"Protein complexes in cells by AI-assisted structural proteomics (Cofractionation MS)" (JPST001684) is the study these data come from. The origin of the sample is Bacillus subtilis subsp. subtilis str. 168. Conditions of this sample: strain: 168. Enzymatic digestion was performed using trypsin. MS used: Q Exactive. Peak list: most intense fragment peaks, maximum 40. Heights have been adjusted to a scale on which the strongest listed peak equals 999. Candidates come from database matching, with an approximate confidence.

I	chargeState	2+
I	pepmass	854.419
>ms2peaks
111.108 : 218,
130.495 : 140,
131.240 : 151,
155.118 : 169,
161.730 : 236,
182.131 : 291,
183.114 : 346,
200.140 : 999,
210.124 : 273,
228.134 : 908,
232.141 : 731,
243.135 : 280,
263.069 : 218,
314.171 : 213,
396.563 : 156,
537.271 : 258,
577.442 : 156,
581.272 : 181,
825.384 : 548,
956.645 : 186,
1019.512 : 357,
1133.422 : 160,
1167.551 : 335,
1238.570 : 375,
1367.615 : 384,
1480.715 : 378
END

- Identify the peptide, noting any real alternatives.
  QVIEAENVMIAYDGR (almost certain)

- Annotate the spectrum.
  200.140: a2 | 210.124: b2-H2O | 228.134: b2 | 232.141: y2 | 243.135: int IE | 314.171: int IEA | 581.272: y5 | 825.384: y7 | 1167.551: y10 | 1238.570: y11 | 1367.615: y12 | 1480.715: y13

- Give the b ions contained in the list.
  b2.

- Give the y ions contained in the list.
  y2, y5, y7, y10, y11, y12 and y13.